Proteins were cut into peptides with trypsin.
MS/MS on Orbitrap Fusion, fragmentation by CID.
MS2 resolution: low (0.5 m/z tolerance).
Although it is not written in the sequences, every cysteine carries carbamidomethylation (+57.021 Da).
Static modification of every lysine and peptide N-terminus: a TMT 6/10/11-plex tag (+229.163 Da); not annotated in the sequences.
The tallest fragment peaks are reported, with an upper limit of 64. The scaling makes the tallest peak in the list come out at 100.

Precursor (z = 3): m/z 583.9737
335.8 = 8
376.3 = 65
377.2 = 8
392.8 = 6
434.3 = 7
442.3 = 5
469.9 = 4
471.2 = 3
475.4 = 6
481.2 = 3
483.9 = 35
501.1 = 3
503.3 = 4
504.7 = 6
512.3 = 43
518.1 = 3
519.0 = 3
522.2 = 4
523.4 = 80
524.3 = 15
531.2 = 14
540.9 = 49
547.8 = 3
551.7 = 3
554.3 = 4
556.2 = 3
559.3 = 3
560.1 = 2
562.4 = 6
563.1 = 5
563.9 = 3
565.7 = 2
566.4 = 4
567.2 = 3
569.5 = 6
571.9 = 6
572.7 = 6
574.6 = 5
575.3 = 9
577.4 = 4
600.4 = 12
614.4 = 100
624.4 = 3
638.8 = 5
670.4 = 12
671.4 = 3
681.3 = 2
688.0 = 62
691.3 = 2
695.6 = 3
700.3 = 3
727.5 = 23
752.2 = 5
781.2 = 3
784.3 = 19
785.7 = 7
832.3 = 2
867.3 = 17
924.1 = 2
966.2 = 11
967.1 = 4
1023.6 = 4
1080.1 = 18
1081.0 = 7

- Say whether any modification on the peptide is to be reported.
  No, nothing to report.

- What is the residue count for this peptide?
  It has 12 residues.

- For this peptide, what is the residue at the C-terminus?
  Lysine (K).

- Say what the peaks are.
  335.8 y3++; 376.3 y1; 377.2 y1 M+1; 442.3 y6++; 483.9 b7++; 512.3 b8++; 523.4 y2; 524.3 y2 M+1; 540.9 b9++; 614.4 b10++; 624.4 b3; 670.4 y3; 671.4 y3 M+1; 681.3 b4; 688.0 b11++; 727.5 y4; 784.3 y5; 867.3 b6; 1023.6 b8

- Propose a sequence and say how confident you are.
  SFCGADVGGFFK
Est. probability: 99%

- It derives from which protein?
  Neutral alpha-glucosidase AB (GANAB, Q14697), residues 642 to 653.

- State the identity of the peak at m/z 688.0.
  The ion b11++ gives the peak at m/z 688.0; it corresponds to the first 11 residues (SFCGADVGGFF), charge 2+.

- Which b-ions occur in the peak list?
  b3, b4, b6, b7, b8, b9, b10 and b11.